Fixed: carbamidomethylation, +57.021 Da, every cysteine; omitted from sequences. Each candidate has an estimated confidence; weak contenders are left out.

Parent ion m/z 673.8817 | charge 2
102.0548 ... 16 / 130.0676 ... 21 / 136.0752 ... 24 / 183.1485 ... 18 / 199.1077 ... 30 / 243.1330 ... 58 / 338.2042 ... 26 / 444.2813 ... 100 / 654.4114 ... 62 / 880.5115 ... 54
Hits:
1. (pyro)-QLLEPEPIPLSK: 90%
Modifications: cyclisation to pyroglutamate on the N-terminus | Error: -0.3 ppm | Intensity explained: 77% | Protein match: Oxysterol-binding protein-related protein 6 (Osbpl6, Q8BXR9) | Position in protein: 54-65 | Precursor neutral mass: 1345.749 Da
Identified fragments:
102.0548 ... 16 "immonium E" / 130.0676 ... 21 "none" / 136.0752 ... 24 "none" / 183.1485 ... 18 "none" / 199.1077 ... 30 "none" / 243.1330 ... 58 "int LE" / 338.2042 ... 26 "b3" / 444.2813 ... 100 "y4" / 654.4114 ... 62 "y6" / 880.5115 ... 54 "y8"

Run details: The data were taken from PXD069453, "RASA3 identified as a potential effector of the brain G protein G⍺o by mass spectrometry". Taxonomy: Mus musculus. Protein cleavage by trypsin. Data acquired on Q Exactive Plus.